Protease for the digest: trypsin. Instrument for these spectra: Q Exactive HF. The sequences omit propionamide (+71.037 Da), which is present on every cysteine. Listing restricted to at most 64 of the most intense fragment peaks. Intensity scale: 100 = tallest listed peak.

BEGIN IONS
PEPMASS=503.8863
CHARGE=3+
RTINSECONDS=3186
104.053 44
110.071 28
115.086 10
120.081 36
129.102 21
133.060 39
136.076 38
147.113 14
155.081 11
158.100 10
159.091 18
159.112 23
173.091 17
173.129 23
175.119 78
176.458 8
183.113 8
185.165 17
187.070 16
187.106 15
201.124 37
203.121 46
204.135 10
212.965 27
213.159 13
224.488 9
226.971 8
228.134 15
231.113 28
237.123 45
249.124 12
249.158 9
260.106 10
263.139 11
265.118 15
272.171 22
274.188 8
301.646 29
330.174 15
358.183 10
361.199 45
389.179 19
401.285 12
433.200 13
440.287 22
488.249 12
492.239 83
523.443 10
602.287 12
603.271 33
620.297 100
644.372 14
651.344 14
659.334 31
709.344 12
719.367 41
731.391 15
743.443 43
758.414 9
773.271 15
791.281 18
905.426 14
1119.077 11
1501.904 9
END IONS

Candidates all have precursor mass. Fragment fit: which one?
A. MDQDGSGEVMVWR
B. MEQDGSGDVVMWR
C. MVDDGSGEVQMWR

C, i.e. MVDDGSGEVQMWR.

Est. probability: 99%
Matched peaks: 175.119 -> y1; 361.199 -> y2; 492.239 -> y3; 620.297 -> y4; 719.367 -> y5; 905.426 -> y7; 231.113 -> b2; 791.281 -> b8; 602.287 -> y4-H2O; 603.271 -> y4-NH3; 773.271 -> b8-H2O; 203.121 -> a2; 104.053 -> Imm-M; 159.091 -> Imm-W